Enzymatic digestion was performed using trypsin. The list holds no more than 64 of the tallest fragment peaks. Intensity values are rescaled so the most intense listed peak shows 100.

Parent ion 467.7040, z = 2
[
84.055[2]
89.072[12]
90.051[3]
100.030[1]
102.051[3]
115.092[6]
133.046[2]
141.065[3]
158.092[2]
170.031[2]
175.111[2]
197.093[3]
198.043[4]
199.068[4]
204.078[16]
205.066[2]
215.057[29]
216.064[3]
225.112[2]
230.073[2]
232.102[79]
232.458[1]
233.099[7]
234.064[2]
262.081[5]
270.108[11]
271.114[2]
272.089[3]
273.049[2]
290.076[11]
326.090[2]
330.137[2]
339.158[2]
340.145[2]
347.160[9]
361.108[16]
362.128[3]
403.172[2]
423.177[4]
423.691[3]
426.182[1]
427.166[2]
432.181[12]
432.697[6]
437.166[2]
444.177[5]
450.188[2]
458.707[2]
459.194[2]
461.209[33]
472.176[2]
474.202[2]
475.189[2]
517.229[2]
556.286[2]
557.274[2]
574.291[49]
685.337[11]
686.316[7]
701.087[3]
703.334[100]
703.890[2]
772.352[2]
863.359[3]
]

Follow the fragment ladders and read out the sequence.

Since the precursor at m/z 467.7040 has charge 2+, its neutral mass is 933.393 Da.

y series read C-terminus first; origin at water plus a proton (19.018):
y1 175.111: +156.093 = R
y3 347.160: +172.049 = a mass that would fit D + G
y4 461.209: +114.049 = N
y5 574.291: +113.082 = L/I
y6 703.334: +129.043 = E
y7 863.359: +160.025 = C(+57.02)
The last y ion falls 71.04 short of MH+, which corresponds to A

Reading the b ions from the N-terminus, with a proton (1.007) as the start:
b 361.108: +360.101 = an unresolved gap
b 474.202: +113.094 = L/I

Sequence with mass gaps: AC(cam)ELN[172.049 Da]R. L = Leu or Ile.

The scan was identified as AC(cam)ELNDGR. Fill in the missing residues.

172.049 = DG (calculated 172.048)
Whole peptide: calculated 933.397 Da, measured 933.393.

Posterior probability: 0.99
Peak assignments:
  133.046 immonium C(cam)
  158.092 y1-NH3
  175.111 y1
  204.078 a2
  230.073 internal-ND
  262.081 internal-C(cam)E-CO
  290.076 internal-C(cam)E
  330.137 y3-NH3
  347.160 y3
  361.108 b3
  423.177 y7-H2O 2+
  432.181 y7 2+
  444.177 y4-NH3
  458.707 p-H2O 2+
  459.194 p-NH3 2+
  461.209 y4
  474.202 b4
  556.286 y5-H2O
  557.274 y5-NH3
  574.291 y5
  685.337 y6-H2O
  686.316 y6-NH3
  703.334 y6
  863.359 y7